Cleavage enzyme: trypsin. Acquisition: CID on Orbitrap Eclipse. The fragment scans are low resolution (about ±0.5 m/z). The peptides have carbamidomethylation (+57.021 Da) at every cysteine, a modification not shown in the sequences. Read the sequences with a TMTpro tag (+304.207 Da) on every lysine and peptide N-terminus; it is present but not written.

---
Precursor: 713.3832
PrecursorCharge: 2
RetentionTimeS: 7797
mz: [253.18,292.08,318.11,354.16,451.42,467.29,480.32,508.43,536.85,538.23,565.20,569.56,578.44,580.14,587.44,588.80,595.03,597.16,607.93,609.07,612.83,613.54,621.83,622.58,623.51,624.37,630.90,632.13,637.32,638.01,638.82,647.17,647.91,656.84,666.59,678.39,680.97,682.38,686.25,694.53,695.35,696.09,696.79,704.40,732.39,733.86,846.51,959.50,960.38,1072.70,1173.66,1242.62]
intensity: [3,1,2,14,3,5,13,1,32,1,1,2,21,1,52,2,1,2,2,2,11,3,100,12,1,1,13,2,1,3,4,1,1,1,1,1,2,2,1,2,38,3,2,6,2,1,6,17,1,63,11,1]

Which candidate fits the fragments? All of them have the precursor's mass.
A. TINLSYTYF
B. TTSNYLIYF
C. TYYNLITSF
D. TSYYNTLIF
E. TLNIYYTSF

Answer C: TYYNLITSF. Count the b and y ions that match: 0 for A, 0 for B, 11 for C, 1 for D and 4 for E.

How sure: 0.99
Peak labels: 1072.70: b6, 959.50: b5, 354.16: y3, 1173.66: b7, 846.51: b4, 467.29: y4, 253.18: y2, 732.39: b3, 569.56: b2, 960.38: b5 isotope